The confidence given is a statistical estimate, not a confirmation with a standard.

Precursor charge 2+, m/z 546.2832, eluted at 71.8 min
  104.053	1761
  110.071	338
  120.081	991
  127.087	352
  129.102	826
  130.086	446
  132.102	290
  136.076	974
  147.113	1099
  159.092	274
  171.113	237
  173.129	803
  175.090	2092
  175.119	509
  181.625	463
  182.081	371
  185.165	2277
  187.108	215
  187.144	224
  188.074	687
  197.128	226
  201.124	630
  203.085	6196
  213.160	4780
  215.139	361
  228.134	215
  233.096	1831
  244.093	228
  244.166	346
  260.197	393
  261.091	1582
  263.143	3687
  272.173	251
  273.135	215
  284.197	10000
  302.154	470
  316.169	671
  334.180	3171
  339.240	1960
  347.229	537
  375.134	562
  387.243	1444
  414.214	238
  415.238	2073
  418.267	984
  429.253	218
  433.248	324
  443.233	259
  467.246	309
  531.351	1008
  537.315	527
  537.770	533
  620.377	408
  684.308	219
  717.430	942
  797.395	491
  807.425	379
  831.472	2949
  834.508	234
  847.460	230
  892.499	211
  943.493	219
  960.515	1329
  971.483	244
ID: MENWLASIK
Match confidence: high
Mods: none
Molecular formula: C49H78N12O14S
Explained intensity: 26%
Cleavages seen: 8 of 8
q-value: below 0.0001
Fragment matches: imm. M at 104.053 | y1-H2O at 129.102 | y1-NH3 at 130.086 | y1 at 147.113 | imm. W at 159.092 | y4-NH3^2 at 201.124 | a2 at 233.096 | y2 at 260.197 | b2 at 261.091 | y3 at 347.229 | b3 at 375.134 | internal NWL at 414.214 | y4 at 418.267 | y5 at 531.351 | p-NH3^2 at 537.770 | y6 at 717.430 | y7 at 831.472 | y8-NH3 at 943.493 | y8 at 960.515

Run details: This one is from Cricetulus griseus. The sample: strain: CHO-K1GS (non-antibody producing); material: cell pellet; medium: CD FortiCHO with 4 mM L-glutamine; treatment: cycloheximide before harvest; dose: 100 µg/ml for 5 min; time: 96 h (exponential phase). Protein digestion was performed with trypsin. The fragmentation method was HCD, and the measurements were made on Orbitrap Eclipse.